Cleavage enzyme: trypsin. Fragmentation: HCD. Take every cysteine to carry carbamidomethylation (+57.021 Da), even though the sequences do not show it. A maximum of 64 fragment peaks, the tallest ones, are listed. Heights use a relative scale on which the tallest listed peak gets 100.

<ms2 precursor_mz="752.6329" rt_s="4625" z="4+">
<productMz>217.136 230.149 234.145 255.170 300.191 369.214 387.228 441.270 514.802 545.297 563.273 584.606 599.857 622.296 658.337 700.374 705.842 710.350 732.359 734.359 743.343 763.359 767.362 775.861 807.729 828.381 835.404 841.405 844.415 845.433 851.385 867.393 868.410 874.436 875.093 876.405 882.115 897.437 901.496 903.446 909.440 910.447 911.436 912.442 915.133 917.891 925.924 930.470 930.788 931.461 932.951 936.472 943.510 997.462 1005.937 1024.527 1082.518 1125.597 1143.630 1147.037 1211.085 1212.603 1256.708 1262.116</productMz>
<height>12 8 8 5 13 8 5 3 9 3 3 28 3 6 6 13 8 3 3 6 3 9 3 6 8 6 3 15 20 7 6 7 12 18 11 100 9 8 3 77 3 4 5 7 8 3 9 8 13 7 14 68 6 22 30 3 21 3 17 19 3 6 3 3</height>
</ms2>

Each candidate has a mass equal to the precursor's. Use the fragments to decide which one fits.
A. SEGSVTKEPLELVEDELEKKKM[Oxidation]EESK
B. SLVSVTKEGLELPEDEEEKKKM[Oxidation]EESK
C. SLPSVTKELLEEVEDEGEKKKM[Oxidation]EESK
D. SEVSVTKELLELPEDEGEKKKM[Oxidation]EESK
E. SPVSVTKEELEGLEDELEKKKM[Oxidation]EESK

B = SLVSVTKEGLELPEDEEEKKKM[Oxidation]EESK. The matched b and y ions number 2 for A, 22 for B, 5 for C, 2 for D and 2 for E.

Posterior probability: 0.99
Fragment annotation: 234.15 y2, 767.36 y6, 705.84 y11 2+, 763.36 y12 2+, 876.41 y14 2+, 584.61 y14 3+, 932.95 y15 2+, 622.30 y15 3+, 997.46 y16 2+, 1082.52 y18 2+, 1147.04 y19 2+, 1211.09 y20 2+, 807.73 y20 3+, 841.41 y21 3+, 874.44 y22 3+, 903.45 y23 3+, 936.47 y24 3+, 300.19 b3, 387.23 b4, 901.50 b9, 1143.63 b11, 1256.71 b12, 867.39 y14-H2O 2+, 369.21 b4-H2O, 1125.60 b11-H2O, 230.15 internal TK